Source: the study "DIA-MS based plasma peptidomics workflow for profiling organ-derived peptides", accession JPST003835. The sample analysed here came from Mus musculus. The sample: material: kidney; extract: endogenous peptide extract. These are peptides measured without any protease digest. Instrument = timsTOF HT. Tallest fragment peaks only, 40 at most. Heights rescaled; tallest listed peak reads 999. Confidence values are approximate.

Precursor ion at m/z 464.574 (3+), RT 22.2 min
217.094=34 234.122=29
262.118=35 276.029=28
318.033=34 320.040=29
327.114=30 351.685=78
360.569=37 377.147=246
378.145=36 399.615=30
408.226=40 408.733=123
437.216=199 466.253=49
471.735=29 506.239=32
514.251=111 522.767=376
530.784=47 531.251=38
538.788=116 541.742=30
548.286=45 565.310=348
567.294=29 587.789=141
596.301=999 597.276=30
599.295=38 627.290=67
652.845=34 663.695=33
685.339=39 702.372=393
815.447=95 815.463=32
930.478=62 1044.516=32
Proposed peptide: SLFNDIHKFRD
Estimated confidence: high
PTMs: none
Chemical formula: C63H94N18O18
Monoisotopic mass: 1390.6993 Da
Bonds covered: 8 of 10
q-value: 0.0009
Protein: CCN family member 1 (Ccn1, P18406)
Position in protein: 369-379
Protein's organism: Mus musculus
Order taken from the database: F9-D11
Assigned peaks: 234.122 int. FN-CO, 262.118 int. FN, 351.685 y(5)++, 377.147 int. FND, 408.226 y(6)++, 437.216 y(3)+, 514.251 y(8)-NH3++, 522.767 y(8)++, 548.286 y(4)-NH3+, 565.310 y(4)+, 587.789 y(9)-NH3++, 596.301 y(9)++, 652.845 y(10)++, 685.339 y(5)-NH3+, 702.372 y(5)+, 815.447 y(6)+, 930.478 y(7)+, 1044.516 y(8)+